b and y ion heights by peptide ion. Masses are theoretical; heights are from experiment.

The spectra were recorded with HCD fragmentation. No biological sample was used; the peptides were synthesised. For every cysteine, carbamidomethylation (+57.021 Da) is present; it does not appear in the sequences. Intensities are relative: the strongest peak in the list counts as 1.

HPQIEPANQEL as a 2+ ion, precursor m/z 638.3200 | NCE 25
1144.5382 0.07 [b10], 1015.4955 0.48 [b9], 887.4370 0.50 [b8], 800.3785 0.02 [y7], 773.3940 0.56 [b7], 702.3569 0.02 [b6]
671.3359 0.29 [y6], 605.3042 1.00 [b5], 572.7727 0.47 [b10++], 508.2514 0.59 [b9++], 503.2460 0.06 [y4], 476.2616 0.14 [b4]
444.2221 0.25 [b8++], 389.2031 0.09 [y3], 387.2007 0.07 [b7++], 363.1775 0.02 [b3], 351.6821 0.09 [b6++], 303.1557 0.02 [b5++]
261.1445 0.13 [y2], 235.1190 0.11 [b2], 132.1019 0.09 [y1]

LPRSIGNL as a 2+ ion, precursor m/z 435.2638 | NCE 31
756.4363 0.74 [y7], 738.4257 1.00 [b7], 659.3835 0.13 [y6], 624.3828 0.58 [b6], 567.3613 0.13 [b5], 454.2773 0.13 [b4]
378.7218 0.06 [y7++], 367.2452 0.06 [b3], 246.1448 0.06 [y2], 211.1441 0.06 [b2], 132.1019 0.43 [y1]

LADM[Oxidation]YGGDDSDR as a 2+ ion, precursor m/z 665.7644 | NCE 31
1217.4375 0.08 [y11], 1146.4004 0.16 [y10], 1031.3734 0.11 [y9], 884.3381 0.82 [y8], 721.2747 1.00 [y7], 664.2533 0.21 [y6]
609.2224 0.03 [y11++], 607.2318 0.08 [y5], 573.7039 0.05 [y10++], 516.1904 0.06 [y9++], 492.2049 0.15 [y4], 447.1908 0.06 [b4]
377.1779 0.23 [y3], 300.1554 0.27 [b3], 185.1284 0.15 [b2], 175.1190 0.21 [y1]

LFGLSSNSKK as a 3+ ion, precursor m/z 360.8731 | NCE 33
820.4523 0.26 [y8], 763.4308 0.10 [y7], 650.3468 1.00 [y6], 563.3148 0.29 [y5], 484.2640 0.01 [y9++], 476.2827 0.16 [y4]
410.7298 0.04 [y8++], 382.2191 0.02 [y7++], 362.2398 0.22 [y3], 325.6770 0.06 [y6++], 318.1812 0.08 [b3], 282.1610 0.02 [y5++]
275.2078 0.17 [y2], 261.1598 0.06 [b2], 147.1128 0.17 [y1]

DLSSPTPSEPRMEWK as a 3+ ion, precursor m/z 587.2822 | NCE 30
1260.6041 0.07 [y10], 1159.5564 0.52 [y9], 1062.5037 0.07 [y8], 975.4717 0.02 [y7], 846.4291 0.19 [y6], 766.3641 0.43 [y13++]
722.8481 0.30 [y12++], 679.3321 0.55 [y11++], 630.8057 0.21 [y10++], 580.2819 1.00 [y9++], 531.7555 0.02 [y8++], 423.7182 0.08 [y6++]
333.1921 0.19 [y2], 316.1503 0.11 [b3], 229.1183 0.49 [b2], 147.1128 0.10 [y1]

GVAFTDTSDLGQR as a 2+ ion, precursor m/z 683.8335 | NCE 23
1210.5698 0.20 [y11], 1139.5327 0.33 [y10], 1007.4680 0.08 [b10], 992.4644 1.00 [y9], 894.3840 0.07 [b9], 891.4166 0.61 [y8]
779.3570 0.03 [b8], 776.3897 0.67 [y7], 692.3250 0.08 [b7], 675.3420 0.82 [y6], 655.3228 0.17 [y12++], 605.7886 0.45 [y11++]
591.2773 0.08 [b6], 588.3100 0.17 [y5], 570.2700 0.48 [y10++], 496.7358 0.06 [y9++], 473.2831 0.13 [y4], 375.2027 0.25 [b4]
360.1990 0.19 [y3], 303.1775 0.03 [y2], 228.1343 0.52 [b3], 157.0972 0.22 [b2]

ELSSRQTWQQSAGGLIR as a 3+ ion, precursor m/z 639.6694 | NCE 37
1344.7019 0.03 [y12], 1216.6433 0.03 [y11], 1116.5432 0.16 [b9], 1115.5956 0.07 [y10], 988.4847 0.16 [b8], 929.5163 0.28 [y9]
894.4792 0.11 [y16++], 837.9371 0.65 [y15++], 802.4053 0.26 [b7], 801.4577 0.66 [y8], 794.4211 0.09 [y14++], 701.3577 0.05 [b6]
673.3992 1.00 [y7], 666.3206 0.02 [b11++], 586.3671 0.55 [y6], 573.2991 0.07 [b5], 515.3300 0.69 [y5], 458.3085 0.12 [y4]
401.2871 0.02 [y3], 288.2030 0.04 [y2], 243.1339 0.13 [b2], 175.1190 0.38 [y1]

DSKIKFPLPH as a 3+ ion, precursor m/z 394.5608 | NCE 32
851.5138 0.01 [y7], 738.4297 0.02 [y6], 719.4086 0.02 [b6], 610.3348 0.04 [y5], 572.3402 0.02 [b5], 465.2764 0.01 [b8++]
463.2664 0.16 [y4], 444.2453 0.13 [b4], 369.7185 0.01 [y6++], 366.2136 0.08 [y3], 360.2080 0.04 [b6++], 331.1612 0.08 [b3]
305.6710 0.01 [y5++], 253.1295 1.00 [y2], 232.1368 0.20 [y4++], 203.0663 0.03 [b2], 156.0768 0.45 [y1]

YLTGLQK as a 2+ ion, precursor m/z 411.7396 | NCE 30
659.4086 0.30 [y6], 546.3246 1.00 [y5], 445.2769 0.17 [y4], 388.2554 0.07 [y3], 378.2024 0.01 [b3], 277.1547 0.14 [b2]
275.1714 0.17 [y2], 147.1128 0.07 [y1]

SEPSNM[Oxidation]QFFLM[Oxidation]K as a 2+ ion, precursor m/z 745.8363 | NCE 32
1274.5908 0.10 [y10], 1177.5381 0.13 [y9], 1090.5060 0.09 [y8], 976.4631 0.06 [y7], 829.4277 0.10 [y6], 701.3691 0.16 [y5]
637.7990 1.00 [y10++], 589.2726 0.03 [y9++], 554.3007 0.24 [y4], 545.7567 0.04 [y8++], 488.7352 0.02 [y7++], 407.2323 0.23 [y3]
314.1347 0.02 [b3], 294.1482 0.39 [y2], 217.0819 0.22 [b2], 147.1128 0.19 [y1]